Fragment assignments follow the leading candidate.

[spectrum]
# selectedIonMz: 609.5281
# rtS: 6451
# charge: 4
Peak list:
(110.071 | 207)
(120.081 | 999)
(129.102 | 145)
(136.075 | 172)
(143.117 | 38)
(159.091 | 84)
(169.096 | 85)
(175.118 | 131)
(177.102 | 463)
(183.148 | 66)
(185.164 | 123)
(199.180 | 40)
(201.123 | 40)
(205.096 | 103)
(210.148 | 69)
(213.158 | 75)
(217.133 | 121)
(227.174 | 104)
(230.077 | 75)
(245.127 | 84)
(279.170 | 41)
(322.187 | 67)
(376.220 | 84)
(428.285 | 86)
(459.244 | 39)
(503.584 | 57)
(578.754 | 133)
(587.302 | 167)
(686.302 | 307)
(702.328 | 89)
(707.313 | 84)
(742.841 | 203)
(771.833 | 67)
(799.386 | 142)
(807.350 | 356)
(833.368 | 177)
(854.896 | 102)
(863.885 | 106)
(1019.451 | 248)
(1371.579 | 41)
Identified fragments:
y1 +R	175.118
y2 +F	322.187
y3 +H	459.244
y4 +Q	587.302
y5 +D	702.328
y6 +M	833.368
y7 +W	1019.451
y8(2+) +H	578.754
y11(2+) +SGA	686.302
y12(2+) +L	742.841
y13(2+) +L	799.386
b2 +GF	205.096
y14-17(2+)	854.896
a2	177.102
int LL-28	199.180
int LS	201.123
int LL	227.174
int DN	230.077
imm. H	110.071
imm. F	120.081
imm. W	159.091
Best match: GFDNFEQLLSGAHWMDQHFR
Confidence: high
Could also be: nothing close
PTMs: none
Chemical formula: C110H151N31O31S
Monoisotopic mass: 2434.0913 Da
Error: -3.3 ppm
Explained intensity: 67%
Backbone bonds with an ion: 12 of 19
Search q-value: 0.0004
Protein: Glucose-6-phosphate isomerase (GPI, P06744)
Organism: Homo sapiens
Residues the ladder does not order: G1-F2, D3-Q7, S10-A12

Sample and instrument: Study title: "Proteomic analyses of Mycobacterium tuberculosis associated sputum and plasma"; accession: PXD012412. Organisms in this study: Mycobacterium tuberculosis and Homo sapiens. The protein sample was treated with trypsin for digestion. Setup: Q Exactive, HCD.